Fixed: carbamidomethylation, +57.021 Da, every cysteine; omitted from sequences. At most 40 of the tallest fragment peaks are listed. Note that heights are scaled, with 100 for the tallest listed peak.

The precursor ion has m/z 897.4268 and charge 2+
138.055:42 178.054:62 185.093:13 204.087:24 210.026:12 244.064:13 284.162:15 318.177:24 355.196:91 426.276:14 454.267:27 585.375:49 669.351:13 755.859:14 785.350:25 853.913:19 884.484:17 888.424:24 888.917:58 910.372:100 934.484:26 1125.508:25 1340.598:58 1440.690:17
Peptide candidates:
* SPVAVSQSKPGCYDNGK [99%]
PTMs: only the fixed ones
Share of listed intensity explained: 64%
Backbone bonds with an ion: 8 of 16
Protein: Fibronectin (FN1, P02751)
Residues: 41-57
Protein's organism: Homo sapiens
Neutral mass: 1792.839 Da
Termini: one end was not made by the enzyme
Identified fragments: b(2) 185.093; b(3) 284.162; y(3) 318.177; b(4) 355.196; b(5) 454.267; b(7) 669.351; y(14)(2+) 755.859; y(16)(2+) 853.913; b(9) 884.484; precursor-18(2+) 888.424; precursor-17(2+) 888.917; y(8) 910.372; y(10) 1125.508; y(12) 1340.598

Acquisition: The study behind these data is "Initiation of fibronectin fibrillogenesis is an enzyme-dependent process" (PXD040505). Sample species: Homo sapiens. The study asks whether fibronectin fibril formation starts with an enzyme-dependent step before force transmission, namely fibronectin oxidation by lysyl oxidase family members. Mass spectrometry was used to detect oxidation of lysine residues on fibronectin. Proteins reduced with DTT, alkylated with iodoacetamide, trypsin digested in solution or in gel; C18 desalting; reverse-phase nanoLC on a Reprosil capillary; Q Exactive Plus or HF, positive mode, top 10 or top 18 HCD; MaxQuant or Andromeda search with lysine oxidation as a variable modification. Enzymatic digestion was performed using trypsin. Which fragmentation method? HCD.